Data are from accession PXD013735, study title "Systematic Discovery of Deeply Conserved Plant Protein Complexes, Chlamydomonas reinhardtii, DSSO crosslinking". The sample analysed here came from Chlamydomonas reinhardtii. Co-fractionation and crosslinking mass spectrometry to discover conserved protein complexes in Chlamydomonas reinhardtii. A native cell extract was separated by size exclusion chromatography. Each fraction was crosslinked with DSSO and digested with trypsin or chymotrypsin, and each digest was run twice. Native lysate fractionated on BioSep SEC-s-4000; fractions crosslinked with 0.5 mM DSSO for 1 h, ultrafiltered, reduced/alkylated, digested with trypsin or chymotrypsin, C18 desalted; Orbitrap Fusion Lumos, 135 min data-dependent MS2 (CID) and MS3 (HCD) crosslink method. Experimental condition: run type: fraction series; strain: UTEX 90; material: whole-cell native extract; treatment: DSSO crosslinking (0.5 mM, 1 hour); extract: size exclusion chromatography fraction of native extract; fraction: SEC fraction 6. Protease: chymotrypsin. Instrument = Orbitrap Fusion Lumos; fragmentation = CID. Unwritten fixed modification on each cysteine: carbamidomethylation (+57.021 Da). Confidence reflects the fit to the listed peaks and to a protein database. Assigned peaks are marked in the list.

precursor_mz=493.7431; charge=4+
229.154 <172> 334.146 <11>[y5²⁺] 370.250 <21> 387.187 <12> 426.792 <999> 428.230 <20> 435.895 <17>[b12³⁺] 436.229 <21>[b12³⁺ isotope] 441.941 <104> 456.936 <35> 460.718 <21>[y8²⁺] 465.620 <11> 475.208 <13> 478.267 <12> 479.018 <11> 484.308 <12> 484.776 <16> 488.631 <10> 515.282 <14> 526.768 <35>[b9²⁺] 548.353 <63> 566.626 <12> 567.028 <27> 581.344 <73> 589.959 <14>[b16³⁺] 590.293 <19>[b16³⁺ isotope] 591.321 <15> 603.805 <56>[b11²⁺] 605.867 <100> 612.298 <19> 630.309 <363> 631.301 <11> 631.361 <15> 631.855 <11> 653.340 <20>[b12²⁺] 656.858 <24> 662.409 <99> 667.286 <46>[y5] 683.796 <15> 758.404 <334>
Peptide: REM[Oxidation]AHQGLLPGVCKSSW
Assignment confidence: 0.90
Mods: oxidation on M3; Formula: C84H134N26O25S2; Monoisotopic mass: 1970.9455 Da; Mass error: -1.1 ppm; Matched intensity: 9%; Cleavages seen: 4 of 16; Protein: Small ribosomal subunit protein uS14c (rps14, Q9GGE2); Species: Chlamydomonas reinhardtii